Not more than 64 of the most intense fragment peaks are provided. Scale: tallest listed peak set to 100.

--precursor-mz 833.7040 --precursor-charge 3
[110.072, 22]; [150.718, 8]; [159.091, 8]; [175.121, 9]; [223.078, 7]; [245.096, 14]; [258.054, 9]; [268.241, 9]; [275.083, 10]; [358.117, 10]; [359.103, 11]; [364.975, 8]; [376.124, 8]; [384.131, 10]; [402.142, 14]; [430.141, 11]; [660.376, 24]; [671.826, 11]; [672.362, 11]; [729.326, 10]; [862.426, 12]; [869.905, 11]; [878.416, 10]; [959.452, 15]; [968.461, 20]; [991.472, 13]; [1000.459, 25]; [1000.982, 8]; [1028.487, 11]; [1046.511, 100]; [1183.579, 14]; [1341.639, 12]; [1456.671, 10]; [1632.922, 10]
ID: C[Pyro-carbamidomethyl]NTAAPM[Oxidation]WLNGTHPSSDEGIVSR
Assignment confidence: 35%
Peak labels:
175.121  y1
660.376  y6
862.426  y8
1046.511  y10
1183.579  y11
1341.639  y13
258.054  b2
359.103  b3
430.141  b4
991.472  y18-NH3++
402.142  a4
245.096  int. PM[Oxidation]
110.072  imm(H)
159.091  imm(W)

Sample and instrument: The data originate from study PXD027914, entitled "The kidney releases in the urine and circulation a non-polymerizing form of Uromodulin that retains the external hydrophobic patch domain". Sample source (organism): Homo sapiens. Protease for the digest: trypsin. Method used for fragmentation: HCD.